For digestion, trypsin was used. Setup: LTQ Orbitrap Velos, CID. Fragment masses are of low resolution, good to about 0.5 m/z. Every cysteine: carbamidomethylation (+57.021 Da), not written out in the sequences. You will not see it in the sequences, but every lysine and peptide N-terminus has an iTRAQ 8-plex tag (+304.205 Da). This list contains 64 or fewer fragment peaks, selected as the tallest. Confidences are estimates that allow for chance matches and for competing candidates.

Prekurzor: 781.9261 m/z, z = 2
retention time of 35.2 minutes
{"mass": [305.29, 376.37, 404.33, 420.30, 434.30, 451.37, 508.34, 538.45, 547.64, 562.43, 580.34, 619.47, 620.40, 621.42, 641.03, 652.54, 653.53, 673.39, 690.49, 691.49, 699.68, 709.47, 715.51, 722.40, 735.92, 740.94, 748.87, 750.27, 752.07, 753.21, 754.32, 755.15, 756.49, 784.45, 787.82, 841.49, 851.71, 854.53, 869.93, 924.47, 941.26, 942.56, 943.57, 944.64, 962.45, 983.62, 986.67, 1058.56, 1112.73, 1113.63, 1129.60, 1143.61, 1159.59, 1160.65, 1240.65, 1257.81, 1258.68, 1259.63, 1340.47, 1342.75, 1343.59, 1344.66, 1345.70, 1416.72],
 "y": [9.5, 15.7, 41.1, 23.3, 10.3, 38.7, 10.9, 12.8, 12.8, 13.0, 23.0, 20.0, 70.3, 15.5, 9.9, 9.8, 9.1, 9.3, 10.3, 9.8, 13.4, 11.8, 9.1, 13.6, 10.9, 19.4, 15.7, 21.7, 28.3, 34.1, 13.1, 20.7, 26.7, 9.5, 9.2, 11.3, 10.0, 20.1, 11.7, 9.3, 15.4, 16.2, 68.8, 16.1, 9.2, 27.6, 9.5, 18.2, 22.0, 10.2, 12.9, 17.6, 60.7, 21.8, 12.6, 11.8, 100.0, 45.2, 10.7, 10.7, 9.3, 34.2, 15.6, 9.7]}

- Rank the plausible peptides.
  {"VTDYAEEK": "confident, 99%"}

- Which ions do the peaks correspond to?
  376.37 = a1 | 404.33 = b1 | 434.30 = y1-NH3 | 451.37 = y1 | 562.43 = y2-H2O | 580.34 = y2 or y7++ | 620.40 = b3 | 621.42 = b3 iso1 | 709.47 = y3 | 854.53 = b5 | 943.57 = y5 | 944.64 = y5 iso1 | 983.62 = b6 | 1058.56 = y6 | 1112.73 = b7 | 1113.63 = b7 iso1 | 1159.59 = y7 | 1160.65 = y7 iso1

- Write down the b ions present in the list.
  b1, b3, b5, b6 and b7.